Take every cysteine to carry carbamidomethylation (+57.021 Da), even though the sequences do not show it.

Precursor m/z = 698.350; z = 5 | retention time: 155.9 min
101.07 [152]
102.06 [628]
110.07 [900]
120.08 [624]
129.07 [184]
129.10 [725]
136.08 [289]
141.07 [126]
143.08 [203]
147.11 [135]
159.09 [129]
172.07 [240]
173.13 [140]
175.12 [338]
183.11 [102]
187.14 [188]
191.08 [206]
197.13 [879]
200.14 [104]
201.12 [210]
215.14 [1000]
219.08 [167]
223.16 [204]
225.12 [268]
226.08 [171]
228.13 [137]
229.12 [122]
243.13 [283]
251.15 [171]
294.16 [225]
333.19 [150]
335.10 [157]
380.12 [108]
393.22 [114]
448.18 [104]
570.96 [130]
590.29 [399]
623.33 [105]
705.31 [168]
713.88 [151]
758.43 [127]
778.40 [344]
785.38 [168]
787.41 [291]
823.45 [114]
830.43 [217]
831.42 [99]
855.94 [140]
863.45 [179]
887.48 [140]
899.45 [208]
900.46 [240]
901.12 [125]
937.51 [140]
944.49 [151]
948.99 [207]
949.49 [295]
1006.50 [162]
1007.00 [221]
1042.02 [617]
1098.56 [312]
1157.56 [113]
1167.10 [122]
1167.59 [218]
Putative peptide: ELEN[+0.9840]GNLEVGVHIADVSHFIRPGNALDQESAR
P(correct): 80%
Lower-ranked matches: ELENGN[+0.9840]LEVGVHIADVSHFIRPGNALDQESAR [15%]
The site of the modification is ambiguous.
Protein: Exosome complex exonuclease RRP44 (DIS3, Q9Y2L1) | Measured neutral mass: 3486.714 Da
Peaks accounted for for the leading candidate: 101.07 imm. Q | 102.06 a1 | 110.07 imm. H | 120.08 imm. F | 172.07 internal GN | 175.12 y1 | 200.14 internal NL-CO | 201.12 internal EV-CO | 215.14 a2 | 223.16 internal HI-CO | 225.12 b2-H2O | 228.13 internal NL | 229.12 internal EV | 243.13 b2 | 251.15 internal HI | 294.16 internal GVH | 333.19 y3 | 393.22 internal VGVH | 570.96 y15^3 | 590.29 y5 | 713.88 y13^2 | 778.40 y21^3 | 787.41 y14^2 | 830.43 y23^3 | 855.94 y15^2 | 863.45 y24^3 | 899.45 y16^2 | 948.99 y17^2 | 949.49 y17^2 M+1 | 1006.50 y18^2 | 1007.00 y18^2 M+1 | 1042.02 y19^2 | 1098.56 y20^2 | 1157.56 y11 | 1167.10 y21^2 | 1167.59 y21^2 M+1

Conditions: The sample comes from Homo sapiens. Experimental condition: material: peripheral blood mononuclear cells; treatment: inflammatory stimulation; extract: nuclear proteins; method: Q Exactive LC-MS/MS. Protease for the digest: trypsin. Fragmentation method: HCD.